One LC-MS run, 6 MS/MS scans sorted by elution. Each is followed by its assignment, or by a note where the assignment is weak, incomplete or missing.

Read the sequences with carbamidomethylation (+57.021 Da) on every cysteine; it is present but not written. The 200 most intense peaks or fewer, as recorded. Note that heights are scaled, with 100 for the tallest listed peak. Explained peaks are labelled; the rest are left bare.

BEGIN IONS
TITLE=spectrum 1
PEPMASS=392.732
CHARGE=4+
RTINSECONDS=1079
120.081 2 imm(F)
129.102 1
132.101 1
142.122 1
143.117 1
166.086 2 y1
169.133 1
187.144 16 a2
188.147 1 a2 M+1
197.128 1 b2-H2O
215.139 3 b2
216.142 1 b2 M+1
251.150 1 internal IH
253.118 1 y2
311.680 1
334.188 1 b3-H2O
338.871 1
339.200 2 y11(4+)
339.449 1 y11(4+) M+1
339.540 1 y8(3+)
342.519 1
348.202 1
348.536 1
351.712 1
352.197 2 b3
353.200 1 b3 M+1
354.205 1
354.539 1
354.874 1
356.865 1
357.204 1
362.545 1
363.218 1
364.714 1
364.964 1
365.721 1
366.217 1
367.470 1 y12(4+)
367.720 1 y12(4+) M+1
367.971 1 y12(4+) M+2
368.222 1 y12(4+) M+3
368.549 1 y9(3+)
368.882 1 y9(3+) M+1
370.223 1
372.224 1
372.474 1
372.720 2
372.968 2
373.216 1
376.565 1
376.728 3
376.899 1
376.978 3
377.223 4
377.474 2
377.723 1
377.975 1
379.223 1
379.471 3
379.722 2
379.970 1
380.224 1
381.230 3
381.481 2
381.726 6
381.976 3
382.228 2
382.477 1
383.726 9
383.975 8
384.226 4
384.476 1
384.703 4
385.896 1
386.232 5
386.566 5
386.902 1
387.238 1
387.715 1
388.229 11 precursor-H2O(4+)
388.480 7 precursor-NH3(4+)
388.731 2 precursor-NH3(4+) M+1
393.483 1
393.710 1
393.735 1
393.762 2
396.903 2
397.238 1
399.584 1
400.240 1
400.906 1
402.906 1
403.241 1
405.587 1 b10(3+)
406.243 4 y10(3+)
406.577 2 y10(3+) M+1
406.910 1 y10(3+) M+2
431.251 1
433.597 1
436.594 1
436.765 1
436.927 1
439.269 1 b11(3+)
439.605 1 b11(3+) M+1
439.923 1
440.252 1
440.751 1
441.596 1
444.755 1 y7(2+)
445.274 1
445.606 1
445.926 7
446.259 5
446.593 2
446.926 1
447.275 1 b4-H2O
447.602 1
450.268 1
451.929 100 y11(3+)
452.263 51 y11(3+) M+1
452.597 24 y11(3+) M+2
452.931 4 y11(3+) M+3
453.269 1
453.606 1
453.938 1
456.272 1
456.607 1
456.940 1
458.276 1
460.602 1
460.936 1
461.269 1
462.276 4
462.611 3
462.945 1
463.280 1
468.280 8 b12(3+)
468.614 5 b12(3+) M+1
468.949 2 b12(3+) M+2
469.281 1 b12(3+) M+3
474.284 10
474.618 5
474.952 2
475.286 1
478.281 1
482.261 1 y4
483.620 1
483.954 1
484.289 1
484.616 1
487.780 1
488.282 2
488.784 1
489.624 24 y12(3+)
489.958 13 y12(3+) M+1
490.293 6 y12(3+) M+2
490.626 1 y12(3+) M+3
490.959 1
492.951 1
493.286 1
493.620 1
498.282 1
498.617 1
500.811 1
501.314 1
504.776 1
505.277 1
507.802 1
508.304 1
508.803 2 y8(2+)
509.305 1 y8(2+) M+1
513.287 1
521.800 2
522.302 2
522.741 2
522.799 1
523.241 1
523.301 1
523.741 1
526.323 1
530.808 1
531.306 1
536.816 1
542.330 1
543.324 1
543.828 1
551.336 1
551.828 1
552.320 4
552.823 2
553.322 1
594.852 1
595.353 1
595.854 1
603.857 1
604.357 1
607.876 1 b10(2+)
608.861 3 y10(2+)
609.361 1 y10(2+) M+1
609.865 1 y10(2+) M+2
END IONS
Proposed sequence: TIHLSKRLHKTSF
Certainty: 0.90
Chemical formula: C71H118N22O18
Calculated monoisotopic mass: 1566.8994 Da

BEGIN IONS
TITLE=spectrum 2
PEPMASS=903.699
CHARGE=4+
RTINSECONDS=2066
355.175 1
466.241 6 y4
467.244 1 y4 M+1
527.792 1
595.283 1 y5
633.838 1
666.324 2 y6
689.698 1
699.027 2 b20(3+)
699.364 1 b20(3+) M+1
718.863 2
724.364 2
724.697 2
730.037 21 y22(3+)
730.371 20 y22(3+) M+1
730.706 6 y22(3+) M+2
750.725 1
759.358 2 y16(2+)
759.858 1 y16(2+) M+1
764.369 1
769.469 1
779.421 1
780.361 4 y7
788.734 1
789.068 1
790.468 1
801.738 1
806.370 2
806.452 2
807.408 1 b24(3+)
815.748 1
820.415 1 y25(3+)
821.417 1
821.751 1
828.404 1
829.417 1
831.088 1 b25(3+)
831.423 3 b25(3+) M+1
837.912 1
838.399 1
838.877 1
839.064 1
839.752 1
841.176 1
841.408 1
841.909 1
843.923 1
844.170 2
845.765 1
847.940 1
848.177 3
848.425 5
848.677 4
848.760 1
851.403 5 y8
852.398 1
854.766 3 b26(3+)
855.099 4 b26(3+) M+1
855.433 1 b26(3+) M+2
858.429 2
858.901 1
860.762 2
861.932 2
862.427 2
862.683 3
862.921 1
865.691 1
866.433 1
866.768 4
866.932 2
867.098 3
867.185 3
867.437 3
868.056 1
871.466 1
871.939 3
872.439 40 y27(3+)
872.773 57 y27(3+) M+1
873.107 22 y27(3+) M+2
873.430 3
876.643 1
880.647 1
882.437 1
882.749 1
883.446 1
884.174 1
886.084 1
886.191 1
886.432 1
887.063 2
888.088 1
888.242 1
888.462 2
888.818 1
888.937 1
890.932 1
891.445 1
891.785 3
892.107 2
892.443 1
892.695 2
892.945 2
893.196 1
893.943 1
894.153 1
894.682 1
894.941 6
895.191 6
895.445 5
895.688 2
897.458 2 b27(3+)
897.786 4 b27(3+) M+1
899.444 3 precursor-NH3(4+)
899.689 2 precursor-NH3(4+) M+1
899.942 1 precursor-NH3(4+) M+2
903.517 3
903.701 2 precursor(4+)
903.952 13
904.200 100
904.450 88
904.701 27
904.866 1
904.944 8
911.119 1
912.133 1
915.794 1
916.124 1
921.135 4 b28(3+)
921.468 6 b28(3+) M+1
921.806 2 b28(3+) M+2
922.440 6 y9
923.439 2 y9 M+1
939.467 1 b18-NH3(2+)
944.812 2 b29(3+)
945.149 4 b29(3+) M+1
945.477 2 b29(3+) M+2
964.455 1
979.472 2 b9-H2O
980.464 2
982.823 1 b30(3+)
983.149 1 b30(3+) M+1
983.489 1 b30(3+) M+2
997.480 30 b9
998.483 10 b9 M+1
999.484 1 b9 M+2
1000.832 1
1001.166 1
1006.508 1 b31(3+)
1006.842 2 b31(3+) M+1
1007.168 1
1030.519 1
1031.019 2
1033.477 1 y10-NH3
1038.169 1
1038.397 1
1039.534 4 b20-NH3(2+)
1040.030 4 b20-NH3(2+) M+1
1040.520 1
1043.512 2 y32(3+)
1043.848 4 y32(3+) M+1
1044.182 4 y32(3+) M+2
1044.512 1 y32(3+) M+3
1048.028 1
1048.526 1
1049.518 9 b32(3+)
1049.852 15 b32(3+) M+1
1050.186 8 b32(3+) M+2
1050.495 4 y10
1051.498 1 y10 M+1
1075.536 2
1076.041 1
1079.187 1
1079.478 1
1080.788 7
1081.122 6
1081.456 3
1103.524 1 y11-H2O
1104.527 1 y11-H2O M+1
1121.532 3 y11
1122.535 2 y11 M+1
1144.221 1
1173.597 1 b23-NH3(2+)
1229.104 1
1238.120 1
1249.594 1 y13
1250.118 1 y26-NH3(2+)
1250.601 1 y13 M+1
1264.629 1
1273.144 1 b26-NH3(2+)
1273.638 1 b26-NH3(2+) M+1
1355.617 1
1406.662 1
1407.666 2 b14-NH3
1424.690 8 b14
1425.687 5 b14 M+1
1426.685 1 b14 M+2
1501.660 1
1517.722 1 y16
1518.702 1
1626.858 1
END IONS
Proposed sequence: QAQRAAQQDVGGVDRRASTVPGNGAAQAANAESRGF
Certainty: 0.90
Chemical formula: C146H239N55O53
Calculated monoisotopic mass: 3610.7697 Da

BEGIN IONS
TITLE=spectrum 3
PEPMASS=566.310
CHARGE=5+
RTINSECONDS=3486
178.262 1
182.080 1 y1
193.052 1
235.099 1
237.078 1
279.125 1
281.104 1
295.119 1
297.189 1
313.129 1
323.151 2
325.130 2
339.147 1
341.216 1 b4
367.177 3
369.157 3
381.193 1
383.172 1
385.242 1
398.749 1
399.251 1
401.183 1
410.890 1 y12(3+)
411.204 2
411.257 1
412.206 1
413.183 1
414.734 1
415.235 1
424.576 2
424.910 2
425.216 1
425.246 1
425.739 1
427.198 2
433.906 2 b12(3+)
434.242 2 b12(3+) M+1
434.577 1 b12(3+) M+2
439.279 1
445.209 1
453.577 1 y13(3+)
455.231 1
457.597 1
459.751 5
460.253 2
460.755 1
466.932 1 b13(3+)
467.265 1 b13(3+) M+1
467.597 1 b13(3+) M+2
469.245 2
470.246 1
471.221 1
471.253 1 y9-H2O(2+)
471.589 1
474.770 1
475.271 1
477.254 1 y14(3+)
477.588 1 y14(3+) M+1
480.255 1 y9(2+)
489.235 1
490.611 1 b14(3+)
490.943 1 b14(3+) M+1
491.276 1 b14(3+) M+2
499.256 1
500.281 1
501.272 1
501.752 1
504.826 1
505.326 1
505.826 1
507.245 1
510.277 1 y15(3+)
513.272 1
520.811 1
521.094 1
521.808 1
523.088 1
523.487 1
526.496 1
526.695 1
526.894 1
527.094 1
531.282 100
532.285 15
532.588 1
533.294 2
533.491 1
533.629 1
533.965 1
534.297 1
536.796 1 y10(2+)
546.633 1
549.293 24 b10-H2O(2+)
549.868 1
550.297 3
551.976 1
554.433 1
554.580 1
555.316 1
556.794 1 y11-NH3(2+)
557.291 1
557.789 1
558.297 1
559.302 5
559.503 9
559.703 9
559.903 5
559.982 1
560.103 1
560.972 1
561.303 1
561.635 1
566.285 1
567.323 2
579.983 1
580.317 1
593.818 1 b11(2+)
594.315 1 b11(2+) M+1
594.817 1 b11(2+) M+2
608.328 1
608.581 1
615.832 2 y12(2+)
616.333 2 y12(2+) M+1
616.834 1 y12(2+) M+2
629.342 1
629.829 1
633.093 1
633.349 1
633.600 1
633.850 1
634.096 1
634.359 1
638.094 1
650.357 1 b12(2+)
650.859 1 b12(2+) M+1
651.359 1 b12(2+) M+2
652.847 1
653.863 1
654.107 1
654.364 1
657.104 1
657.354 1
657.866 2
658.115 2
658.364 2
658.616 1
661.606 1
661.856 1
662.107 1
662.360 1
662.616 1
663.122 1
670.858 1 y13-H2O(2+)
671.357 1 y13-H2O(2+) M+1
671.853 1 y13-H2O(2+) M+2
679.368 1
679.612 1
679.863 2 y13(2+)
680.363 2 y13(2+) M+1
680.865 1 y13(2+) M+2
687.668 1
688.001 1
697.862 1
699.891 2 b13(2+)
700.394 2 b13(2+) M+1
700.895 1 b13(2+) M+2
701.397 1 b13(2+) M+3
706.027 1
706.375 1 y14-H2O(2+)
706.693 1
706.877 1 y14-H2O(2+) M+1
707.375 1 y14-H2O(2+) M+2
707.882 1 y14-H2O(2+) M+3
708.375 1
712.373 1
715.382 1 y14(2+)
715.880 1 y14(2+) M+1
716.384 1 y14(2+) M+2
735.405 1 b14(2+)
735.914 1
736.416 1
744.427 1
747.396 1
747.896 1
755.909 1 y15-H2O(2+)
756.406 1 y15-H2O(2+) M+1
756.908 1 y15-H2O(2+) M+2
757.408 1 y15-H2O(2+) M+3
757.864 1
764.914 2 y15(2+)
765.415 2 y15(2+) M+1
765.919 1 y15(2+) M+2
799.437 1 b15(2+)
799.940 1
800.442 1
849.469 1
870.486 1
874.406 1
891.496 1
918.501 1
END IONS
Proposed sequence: LAGVREVKDM(ox)AIVAQTGLGAARSHVVY
Certainty: 0.60

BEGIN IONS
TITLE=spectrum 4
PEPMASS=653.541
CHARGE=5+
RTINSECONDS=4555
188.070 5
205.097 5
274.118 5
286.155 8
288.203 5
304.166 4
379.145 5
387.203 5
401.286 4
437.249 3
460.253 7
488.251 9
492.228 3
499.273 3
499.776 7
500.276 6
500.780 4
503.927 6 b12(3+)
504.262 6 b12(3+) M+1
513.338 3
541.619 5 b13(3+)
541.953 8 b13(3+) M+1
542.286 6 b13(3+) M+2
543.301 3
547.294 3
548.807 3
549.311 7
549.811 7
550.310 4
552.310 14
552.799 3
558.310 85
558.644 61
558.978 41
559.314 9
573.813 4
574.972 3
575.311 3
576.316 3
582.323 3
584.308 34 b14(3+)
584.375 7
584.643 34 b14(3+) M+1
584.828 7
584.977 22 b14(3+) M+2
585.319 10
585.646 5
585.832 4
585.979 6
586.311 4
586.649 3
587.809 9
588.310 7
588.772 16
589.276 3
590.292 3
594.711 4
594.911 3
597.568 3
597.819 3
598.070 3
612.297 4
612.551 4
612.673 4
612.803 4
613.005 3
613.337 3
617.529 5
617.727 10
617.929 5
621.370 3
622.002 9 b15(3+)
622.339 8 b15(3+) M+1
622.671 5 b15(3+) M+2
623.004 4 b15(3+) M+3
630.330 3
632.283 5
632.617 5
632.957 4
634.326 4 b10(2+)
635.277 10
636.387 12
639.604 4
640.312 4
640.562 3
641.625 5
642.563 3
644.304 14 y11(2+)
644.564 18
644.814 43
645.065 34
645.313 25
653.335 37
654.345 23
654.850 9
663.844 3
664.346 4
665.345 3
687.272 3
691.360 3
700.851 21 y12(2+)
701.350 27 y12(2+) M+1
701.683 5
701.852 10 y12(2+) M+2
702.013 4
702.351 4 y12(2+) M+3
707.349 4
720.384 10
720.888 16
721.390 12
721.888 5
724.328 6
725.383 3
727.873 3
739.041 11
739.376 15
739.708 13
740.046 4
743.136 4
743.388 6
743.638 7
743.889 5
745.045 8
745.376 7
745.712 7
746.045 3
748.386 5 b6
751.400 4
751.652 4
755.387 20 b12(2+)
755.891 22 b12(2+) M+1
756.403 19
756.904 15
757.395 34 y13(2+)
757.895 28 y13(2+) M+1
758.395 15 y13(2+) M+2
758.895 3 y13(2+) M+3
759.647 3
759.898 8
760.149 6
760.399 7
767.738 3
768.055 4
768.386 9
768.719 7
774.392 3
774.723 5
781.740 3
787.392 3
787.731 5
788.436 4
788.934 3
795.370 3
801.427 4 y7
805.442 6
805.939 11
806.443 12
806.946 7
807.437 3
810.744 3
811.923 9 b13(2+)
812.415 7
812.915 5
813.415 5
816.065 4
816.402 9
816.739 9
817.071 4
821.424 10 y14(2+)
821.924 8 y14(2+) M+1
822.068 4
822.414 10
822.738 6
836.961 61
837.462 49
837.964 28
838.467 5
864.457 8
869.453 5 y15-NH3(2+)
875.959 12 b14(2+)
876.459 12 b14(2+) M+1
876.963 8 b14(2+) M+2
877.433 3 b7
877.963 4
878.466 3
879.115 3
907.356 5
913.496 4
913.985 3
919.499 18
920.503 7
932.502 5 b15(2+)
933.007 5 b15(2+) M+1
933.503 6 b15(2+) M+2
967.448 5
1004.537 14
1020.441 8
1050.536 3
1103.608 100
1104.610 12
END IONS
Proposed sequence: VEKYVEEPRHIEIQIIADHYGNVVHLY
Certainty: 0.90
Chemical formula: C150H227N39O43
Calculated monoisotopic mass: 3262.6775 Da

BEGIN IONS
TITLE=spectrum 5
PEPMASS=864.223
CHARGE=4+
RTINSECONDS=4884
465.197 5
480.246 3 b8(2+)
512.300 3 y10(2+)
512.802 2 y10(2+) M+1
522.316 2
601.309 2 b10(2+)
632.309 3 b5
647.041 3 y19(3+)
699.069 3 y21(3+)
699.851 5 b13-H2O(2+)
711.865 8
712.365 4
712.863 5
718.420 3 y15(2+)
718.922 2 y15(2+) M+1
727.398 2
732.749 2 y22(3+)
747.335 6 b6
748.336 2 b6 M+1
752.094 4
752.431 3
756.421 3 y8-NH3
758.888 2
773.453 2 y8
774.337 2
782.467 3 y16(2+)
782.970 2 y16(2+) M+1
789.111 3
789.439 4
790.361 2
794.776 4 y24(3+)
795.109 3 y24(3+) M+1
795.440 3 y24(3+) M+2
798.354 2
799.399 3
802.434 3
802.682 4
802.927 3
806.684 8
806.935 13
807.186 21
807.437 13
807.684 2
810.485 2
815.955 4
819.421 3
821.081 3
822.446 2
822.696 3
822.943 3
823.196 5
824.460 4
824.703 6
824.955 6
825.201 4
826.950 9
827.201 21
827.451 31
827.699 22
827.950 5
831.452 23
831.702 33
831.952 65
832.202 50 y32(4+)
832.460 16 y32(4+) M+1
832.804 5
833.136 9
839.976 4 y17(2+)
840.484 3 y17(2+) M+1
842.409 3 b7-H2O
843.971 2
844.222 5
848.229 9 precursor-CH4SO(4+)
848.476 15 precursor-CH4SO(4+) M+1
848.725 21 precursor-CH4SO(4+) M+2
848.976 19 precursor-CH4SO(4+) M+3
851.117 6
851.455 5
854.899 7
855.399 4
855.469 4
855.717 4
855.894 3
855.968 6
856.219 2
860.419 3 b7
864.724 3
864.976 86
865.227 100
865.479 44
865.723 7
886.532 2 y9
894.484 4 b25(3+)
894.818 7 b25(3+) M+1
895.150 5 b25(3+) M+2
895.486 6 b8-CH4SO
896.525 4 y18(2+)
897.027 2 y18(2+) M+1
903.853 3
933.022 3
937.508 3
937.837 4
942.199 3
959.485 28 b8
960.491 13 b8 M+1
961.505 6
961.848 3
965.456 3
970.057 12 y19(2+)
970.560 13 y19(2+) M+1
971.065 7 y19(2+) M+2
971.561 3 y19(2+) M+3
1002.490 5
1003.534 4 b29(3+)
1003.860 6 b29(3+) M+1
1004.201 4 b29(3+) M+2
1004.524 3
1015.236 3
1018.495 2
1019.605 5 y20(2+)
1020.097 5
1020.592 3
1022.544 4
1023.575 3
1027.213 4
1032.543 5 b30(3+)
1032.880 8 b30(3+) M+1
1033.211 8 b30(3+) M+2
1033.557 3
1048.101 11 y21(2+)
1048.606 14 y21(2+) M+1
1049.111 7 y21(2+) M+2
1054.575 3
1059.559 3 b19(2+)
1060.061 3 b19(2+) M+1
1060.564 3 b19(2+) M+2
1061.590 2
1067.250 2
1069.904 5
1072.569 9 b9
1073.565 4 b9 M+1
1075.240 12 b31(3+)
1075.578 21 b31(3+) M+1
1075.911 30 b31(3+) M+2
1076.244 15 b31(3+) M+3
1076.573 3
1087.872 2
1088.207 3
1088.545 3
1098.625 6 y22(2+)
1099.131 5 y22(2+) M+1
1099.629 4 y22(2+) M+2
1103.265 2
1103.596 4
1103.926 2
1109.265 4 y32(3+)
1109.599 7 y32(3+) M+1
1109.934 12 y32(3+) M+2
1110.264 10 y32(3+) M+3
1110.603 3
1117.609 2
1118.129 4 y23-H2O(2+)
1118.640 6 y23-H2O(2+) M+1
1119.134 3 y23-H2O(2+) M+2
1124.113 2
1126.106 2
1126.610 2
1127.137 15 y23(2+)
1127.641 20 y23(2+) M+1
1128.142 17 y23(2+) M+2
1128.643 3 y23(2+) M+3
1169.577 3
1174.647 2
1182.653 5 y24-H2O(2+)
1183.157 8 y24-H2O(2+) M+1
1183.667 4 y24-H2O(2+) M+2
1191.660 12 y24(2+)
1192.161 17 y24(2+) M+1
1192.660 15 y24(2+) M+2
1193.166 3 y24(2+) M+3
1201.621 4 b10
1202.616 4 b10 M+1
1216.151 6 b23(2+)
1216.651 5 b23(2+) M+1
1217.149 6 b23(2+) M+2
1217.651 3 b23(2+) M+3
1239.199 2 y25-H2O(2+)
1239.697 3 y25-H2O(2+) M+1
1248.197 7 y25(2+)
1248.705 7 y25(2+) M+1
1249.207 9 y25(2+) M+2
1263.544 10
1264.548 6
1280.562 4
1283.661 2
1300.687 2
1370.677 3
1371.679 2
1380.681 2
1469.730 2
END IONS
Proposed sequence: KEM(ox)NIDLVIEGTGVFIDKVGAGKHIQAGASKVL
Certainty: 0.99
Chemical formula: C153H257N41O47S
Calculated monoisotopic mass: 3452.8701 Da

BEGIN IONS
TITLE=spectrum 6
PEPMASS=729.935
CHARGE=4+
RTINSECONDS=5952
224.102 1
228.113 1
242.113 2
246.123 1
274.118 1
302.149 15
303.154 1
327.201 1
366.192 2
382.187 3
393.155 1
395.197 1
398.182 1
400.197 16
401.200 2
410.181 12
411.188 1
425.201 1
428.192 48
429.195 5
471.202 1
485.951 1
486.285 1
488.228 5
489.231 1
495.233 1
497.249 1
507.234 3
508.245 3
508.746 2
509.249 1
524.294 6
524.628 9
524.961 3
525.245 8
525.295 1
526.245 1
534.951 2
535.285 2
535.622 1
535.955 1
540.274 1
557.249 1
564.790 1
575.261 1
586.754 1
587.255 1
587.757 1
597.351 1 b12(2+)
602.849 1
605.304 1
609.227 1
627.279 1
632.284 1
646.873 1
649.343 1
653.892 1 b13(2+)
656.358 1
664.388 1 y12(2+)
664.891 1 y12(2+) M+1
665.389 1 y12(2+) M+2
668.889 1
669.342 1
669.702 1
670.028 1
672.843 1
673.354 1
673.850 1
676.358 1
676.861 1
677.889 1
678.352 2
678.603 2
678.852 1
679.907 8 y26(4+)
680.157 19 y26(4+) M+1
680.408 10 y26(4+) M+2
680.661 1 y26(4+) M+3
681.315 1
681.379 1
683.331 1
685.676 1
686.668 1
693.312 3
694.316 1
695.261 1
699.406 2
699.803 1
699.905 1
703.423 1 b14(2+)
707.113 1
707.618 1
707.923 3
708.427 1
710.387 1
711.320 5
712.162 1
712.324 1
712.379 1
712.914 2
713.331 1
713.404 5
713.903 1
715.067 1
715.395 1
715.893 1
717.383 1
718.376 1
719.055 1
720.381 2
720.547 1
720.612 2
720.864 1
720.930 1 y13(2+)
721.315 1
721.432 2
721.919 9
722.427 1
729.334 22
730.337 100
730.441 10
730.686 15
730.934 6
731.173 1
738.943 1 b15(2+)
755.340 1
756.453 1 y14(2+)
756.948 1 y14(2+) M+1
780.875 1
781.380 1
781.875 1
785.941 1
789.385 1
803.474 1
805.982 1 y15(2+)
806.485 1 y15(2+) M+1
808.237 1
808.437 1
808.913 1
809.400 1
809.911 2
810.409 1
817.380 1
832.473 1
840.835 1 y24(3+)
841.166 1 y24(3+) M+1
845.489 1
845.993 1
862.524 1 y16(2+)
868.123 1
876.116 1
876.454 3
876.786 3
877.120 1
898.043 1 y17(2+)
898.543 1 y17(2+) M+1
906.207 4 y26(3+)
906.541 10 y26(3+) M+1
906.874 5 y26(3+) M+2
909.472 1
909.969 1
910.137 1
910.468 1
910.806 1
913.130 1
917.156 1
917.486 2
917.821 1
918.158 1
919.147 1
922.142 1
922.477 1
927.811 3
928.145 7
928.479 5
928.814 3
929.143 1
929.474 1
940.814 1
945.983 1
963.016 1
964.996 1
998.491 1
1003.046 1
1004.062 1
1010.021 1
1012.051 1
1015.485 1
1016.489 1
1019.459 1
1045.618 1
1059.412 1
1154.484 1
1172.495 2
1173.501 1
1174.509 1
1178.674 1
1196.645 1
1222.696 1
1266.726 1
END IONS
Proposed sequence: SLPVINAAKEVAIVALGEGKKEIVQRAL
Certainty: 0.60

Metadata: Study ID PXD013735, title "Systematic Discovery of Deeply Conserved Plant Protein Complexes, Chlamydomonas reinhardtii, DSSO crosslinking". The sample originates from Chlamydomonas reinhardtii. Conditions of this sample: run type: fraction series; strain: UTEX 90; material: whole-cell native extract; treatment: DSSO crosslinking (0.5 mM, 1 hour); extract: size exclusion chromatography fraction of native extract; fraction: SEC fraction 19. Digest: chymotrypsin. The instrument was Orbitrap Fusion Lumos, and the fragmentation method was CID.